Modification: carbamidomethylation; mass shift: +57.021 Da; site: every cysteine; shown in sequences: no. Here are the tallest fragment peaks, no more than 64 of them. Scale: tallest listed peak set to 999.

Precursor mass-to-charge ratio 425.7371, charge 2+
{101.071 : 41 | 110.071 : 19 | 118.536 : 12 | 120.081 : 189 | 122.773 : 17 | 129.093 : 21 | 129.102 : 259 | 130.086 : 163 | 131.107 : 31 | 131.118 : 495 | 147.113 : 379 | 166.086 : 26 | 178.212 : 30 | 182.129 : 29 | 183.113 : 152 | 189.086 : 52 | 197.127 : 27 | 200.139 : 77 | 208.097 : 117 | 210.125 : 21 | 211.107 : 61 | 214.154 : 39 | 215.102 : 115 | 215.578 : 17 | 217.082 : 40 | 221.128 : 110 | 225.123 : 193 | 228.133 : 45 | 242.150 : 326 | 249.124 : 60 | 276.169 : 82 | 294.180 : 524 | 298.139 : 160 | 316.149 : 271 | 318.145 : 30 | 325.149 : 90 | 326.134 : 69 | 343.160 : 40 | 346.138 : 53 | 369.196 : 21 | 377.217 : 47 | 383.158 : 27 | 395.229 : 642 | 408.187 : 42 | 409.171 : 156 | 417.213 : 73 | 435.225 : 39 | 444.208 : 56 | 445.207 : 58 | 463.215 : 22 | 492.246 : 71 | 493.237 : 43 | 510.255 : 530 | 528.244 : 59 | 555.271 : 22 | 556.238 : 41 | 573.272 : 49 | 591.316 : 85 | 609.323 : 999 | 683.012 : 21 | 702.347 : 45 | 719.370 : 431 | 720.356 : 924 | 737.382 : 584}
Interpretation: IQVDTFK (high, 99%)
Modifications: none | Molecular formula: C39H63N9O12 | Calculated mass: 849.4596 Da | Matched intensity: 79% | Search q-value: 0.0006 | Precursor neutral mass: 849.460 Da | Stretches of unproven order: none
Matched peaks:
  147.113 y1
  294.180 y2
  395.229 y3
  510.255 y4
  609.323 y5
  737.382 y6
  369.196 y6++
  242.150 b2
  129.102 y1-H2O
  130.086 y1-NH3
  276.169 y2-H2O
  377.217 y3-H2O
  492.246 y4-H2O
  591.316 y5-H2O
  719.370 y6-H2O
  720.356 y6-NH3
  225.123 b2-NH3
  214.154 a2
  189.086 internal DT-CO
  200.139 internal QV-CO
  215.102 internal VD
  217.082 internal DT
  221.128 internal TF-CO
  228.133 internal QV
  249.124 internal TF
  298.139 internal VDT-H2O
  316.149 internal VDT
  343.160 internal QVD
  444.208 internal QVDT
  463.215 internal VDTF
  101.071 immonium Q
  120.081 immonium F

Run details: The proteins had been digested by trypsin. MS used: Orbitrap Fusion Lumos.